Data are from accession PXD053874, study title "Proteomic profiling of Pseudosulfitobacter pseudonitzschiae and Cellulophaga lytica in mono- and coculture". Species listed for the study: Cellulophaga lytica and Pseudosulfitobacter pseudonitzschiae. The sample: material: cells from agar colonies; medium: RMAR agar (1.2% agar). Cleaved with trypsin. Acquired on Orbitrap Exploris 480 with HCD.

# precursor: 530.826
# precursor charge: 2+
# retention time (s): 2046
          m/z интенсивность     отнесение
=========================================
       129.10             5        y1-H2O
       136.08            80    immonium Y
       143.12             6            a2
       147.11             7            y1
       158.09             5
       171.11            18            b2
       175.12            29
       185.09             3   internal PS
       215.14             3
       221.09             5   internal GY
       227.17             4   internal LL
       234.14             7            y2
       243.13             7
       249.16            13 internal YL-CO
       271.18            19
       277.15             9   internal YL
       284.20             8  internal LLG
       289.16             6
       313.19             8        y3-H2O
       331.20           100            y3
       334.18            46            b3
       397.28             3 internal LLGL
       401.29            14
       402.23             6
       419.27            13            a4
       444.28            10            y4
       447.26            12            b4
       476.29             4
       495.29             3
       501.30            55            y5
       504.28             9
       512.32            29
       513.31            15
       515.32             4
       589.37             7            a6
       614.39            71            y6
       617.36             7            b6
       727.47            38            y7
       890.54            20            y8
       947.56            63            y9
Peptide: IGYLLGLPSK
Certainty: very strong, 99%
Mods: none
Theoretical neutral mass: 1059.6328 Da
Matched intensity: 80%
Bonds covered: 9 of 9
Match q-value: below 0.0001
Observed mass: 1059.637 Da